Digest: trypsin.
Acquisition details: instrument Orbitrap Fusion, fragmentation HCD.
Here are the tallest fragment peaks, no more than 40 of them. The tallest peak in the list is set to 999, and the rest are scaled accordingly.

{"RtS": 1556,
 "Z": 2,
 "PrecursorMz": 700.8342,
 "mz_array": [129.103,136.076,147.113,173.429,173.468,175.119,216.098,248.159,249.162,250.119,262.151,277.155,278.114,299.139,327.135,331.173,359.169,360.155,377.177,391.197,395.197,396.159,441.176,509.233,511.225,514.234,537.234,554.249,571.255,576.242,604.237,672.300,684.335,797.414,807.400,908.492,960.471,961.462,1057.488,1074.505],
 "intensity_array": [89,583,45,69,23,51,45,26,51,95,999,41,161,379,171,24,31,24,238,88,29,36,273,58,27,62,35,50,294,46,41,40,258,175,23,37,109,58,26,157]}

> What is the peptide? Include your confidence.
YYNYLIGHN(+0.98)SR
P(correct): 0.99

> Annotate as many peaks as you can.
y(2) 262.151
Imm-Y 136.076
a(2) 299.139
y(5) 571.255
b(3) 441.176
y(6) 684.335
y(3) 377.177
y(7) 797.414
b(2) 327.135
int YN 278.114
int YN-CO 250.119
int NYL 391.197
y(4) 514.234
y(1) 175.119
a(4) 576.242
int YL 277.155
b(4) 604.237
y(3)-H2O 359.169
y(9)-NH3 1057.488
y(3)-NH3 360.155